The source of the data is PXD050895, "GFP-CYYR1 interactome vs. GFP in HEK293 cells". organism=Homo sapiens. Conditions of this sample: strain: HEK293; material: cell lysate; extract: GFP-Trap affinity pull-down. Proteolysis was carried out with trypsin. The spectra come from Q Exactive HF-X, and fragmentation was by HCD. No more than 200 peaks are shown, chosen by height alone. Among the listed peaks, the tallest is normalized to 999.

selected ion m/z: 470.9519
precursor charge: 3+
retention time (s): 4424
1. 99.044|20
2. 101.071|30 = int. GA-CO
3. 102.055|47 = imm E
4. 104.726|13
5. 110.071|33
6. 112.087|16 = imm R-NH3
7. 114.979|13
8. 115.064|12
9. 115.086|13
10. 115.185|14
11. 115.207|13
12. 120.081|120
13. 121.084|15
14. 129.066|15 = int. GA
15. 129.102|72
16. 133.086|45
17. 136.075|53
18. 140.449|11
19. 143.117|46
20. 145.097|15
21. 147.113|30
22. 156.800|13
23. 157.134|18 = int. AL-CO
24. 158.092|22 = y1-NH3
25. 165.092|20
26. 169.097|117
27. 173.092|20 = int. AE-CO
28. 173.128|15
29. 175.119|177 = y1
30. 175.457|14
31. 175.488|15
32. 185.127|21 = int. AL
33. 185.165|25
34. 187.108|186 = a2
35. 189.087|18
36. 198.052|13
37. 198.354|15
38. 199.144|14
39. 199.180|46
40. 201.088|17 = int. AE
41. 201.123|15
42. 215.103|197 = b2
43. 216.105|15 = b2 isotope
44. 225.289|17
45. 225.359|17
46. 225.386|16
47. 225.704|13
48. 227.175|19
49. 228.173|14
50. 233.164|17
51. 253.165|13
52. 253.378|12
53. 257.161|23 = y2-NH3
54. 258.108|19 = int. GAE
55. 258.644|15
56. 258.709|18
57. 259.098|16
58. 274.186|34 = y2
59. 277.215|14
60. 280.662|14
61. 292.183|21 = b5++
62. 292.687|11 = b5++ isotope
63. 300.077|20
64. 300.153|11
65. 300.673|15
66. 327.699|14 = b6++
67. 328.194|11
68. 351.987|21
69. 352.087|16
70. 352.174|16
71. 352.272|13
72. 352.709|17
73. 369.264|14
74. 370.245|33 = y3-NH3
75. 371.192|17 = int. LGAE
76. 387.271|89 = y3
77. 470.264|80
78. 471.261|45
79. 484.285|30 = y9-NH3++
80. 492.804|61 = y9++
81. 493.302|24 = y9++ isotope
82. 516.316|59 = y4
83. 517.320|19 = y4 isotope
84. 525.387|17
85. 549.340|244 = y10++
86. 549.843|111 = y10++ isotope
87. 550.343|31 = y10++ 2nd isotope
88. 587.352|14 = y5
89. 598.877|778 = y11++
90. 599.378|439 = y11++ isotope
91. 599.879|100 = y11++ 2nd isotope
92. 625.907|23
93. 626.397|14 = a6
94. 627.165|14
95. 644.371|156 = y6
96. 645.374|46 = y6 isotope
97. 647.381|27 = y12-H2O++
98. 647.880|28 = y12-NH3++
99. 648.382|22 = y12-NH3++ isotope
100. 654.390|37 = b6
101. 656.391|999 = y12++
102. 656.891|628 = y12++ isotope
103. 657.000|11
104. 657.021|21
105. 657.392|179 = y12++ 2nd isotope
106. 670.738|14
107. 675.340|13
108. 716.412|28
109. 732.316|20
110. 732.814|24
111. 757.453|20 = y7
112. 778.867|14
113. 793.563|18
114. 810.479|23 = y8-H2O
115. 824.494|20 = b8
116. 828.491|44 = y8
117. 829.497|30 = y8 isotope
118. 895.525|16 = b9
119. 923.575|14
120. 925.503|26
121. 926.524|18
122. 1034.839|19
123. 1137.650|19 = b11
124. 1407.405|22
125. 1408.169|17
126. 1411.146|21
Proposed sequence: VDVLRALGAEIVR (high)
PTMs: none; Formula: C62H111N19O18; Calculated mass: 1409.8354 Da; Precursor error: -1.1 ppm; Bonds covered: 12 of 12; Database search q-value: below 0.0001